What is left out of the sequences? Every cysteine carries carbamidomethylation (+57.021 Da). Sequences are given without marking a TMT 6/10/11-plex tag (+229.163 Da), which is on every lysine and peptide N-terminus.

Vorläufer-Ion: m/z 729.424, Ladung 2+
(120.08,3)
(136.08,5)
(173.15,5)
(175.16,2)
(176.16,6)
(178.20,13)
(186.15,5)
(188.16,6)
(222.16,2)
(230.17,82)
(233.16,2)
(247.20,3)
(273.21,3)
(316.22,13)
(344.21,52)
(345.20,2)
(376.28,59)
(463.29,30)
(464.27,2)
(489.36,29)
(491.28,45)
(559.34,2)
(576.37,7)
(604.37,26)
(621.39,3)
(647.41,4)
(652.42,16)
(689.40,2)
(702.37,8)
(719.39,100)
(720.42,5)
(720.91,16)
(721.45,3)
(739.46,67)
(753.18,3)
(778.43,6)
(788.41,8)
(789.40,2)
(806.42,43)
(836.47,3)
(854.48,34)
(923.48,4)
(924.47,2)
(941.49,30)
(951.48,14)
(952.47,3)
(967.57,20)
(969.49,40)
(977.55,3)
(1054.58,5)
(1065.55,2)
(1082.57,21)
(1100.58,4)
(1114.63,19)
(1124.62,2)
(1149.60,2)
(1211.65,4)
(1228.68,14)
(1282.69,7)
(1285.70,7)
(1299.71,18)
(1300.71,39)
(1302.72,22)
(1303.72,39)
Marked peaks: 120.08 [immonium F] | 136.08 [immonium Y] | 230.17 [tag ion] | 316.22 [a1] | 344.21 [b1] | 376.28 [y1] | 463.29 [a2] | 489.36 [y2] | 491.28 [b2] | 576.37 [a3] | 604.37 [b3] | 652.42 [y3] | 702.37 [b4-17] | 719.39 [b4] | 720.42 [precursor-18^2] | 720.91 [precursor-17^2] | 721.45 [y4-18] | 739.46 [y4] | 778.43 [a5] | 788.41 [b5-18] | 789.40 [b5-17] | 806.42 [b5] | 836.47 [y5-18] | 854.48 [y5] | 941.49 [a6] | 951.48 [b6-18] | 952.47 [b6-17] | 967.57 [y6] | 969.49 [b6] | 1054.58 [a7] | 1065.55 [b7-17] | 1082.57 [b7] | 1114.63 [y7]
Likeliest peptide: NFLDSYIK
Certainty: 0.99
Could also be: n/a
Monoisotopic mass: 1456.8332 Da | Intensity explained: 78% | Backbone bonds with an ion: 7 of 7 | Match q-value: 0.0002 | Source protein: Retinol dehydrogenase 7 (Rdh7, O88451) | Organism: Mus musculus | Precursor neutral mass: 1456.833 Da

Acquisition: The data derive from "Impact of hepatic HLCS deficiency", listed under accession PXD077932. Source organism: Mus musculus. The sample: run type: fraction series; material: liver; genotype: Hlcs floxed; time: 24 h fasted; tmt mix: eGFP-injected control and iCre-injected Hlcs liver knockout; fraction: 11. Protein cleavage by trypsin. Recorded with HCD fragmentation (instrument: Orbitrap Fusion Lumos).